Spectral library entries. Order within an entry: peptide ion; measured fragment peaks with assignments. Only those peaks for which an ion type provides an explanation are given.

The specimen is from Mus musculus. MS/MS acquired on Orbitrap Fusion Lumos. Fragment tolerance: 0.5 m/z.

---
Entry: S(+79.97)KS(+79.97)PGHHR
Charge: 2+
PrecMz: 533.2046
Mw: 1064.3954
data:
  - mz: 175.1
    y: 225
    ion: "y1"
  - mz: 198.1
    y: 394
    ion: "b2-H3PO4"
  - mz: 302.2
    y: 127
    ion: "y5++"
  - mz: 312.0
    y: 123
    ion: "y2"
  - mz: 336.8
    y: 334
    ion: "y6-H3PO4++"
  - mz: 365.0
    y: 106
    ion: "b3-H3PO4"
  - mz: 449.0
    y: 163
    ion: "y3"
  - mz: 462.0
    y: 84
    ion: "b4-H3PO4"
  - mz: 484.5
    y: 318
    ion: "prec-H3PO4++"
  - mz: 603.2
    y: 999
    ion: "y5"
  - mz: 604.2
    y: 282
    ion: "y5 isotope"
  - mz: 672.3
    y: 439
    ion: "y6-H3PO4"
  - mz: 673.3
    y: 131
    ion: "y6-H3PO4 isotope"
Conf.: confident, 99%